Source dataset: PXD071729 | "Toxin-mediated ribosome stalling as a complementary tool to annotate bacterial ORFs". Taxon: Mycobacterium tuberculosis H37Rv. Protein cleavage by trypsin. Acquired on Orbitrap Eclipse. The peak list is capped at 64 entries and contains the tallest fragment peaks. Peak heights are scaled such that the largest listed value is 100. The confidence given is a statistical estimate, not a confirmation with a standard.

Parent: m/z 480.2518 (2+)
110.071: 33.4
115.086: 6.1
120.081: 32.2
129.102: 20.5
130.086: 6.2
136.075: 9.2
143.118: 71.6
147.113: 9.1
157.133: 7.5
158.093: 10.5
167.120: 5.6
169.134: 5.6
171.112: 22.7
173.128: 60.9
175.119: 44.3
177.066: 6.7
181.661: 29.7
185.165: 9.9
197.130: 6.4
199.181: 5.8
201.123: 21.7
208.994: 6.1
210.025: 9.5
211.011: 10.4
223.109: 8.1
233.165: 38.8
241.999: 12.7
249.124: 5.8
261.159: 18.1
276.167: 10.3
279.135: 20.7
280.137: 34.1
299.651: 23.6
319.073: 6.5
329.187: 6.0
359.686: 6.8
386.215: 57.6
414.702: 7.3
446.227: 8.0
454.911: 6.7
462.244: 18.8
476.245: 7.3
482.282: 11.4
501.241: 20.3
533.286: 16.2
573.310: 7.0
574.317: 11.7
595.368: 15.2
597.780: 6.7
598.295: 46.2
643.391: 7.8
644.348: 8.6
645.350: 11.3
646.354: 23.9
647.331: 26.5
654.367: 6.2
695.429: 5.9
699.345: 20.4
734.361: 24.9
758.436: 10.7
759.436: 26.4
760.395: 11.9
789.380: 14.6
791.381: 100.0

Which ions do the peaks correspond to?
175.12 (y(1) +R), 386.22 (y(4) +GPG), 501.24 (y(5) +D), 598.30 (y(6) +P), 299.65 (y(6)^2+), 699.35 (y(7) +T), 261.16 (b(2) +LF), 158.09 (y(1)-NH3), 414.70 (y(8)-H2O^2+), 233.17 (a(2)), 120.08 (Imm-F)

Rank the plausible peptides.
LFTPDGPGR
Confidence: almost certain, 99%
Alternative assignments: none in contention